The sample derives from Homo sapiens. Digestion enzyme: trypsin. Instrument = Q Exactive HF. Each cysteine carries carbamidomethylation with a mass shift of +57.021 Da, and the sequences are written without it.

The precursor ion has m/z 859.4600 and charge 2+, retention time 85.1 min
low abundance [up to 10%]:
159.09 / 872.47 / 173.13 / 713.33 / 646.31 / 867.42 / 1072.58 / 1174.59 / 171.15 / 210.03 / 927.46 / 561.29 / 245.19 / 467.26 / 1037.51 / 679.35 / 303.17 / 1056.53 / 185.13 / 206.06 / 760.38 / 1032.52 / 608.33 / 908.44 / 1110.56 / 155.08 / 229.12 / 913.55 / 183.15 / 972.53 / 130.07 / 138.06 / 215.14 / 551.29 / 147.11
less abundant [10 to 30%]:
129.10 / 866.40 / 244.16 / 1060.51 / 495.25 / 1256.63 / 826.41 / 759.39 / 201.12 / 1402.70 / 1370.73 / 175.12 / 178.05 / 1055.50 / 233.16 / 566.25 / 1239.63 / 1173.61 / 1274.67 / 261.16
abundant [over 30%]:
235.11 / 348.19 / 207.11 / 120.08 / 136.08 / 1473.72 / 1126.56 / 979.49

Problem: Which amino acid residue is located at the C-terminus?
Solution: Residue: leucine or isoleucine (L/I).

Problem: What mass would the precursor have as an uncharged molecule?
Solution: From (m/z − 1.00728) × 2 we get 1716.905 Da.

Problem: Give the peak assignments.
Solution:
- 120.08: imm(F)
- 136.08: imm(Y)
- 185.13: int. AL
- 201.12: int. ID-CO
- 207.11: a2
- 215.14: int. IT
- 229.12: int. ID
- 235.11: b2
- 245.19: y2
- 348.19: b3
- 467.26: a4
- 495.25: b4
- 608.33: b5
- 1060.51: b9
- 1110.56: y10
- 1173.61: b10
- 1256.63: b11-H2O
- 1370.73: y12
- 1402.70: b12
- 1473.72: b13

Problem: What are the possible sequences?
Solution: AYIFIDEAHITQALI
Certainty: 99%
Also possible: nothing close

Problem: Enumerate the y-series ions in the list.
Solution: y2, y10 and y12.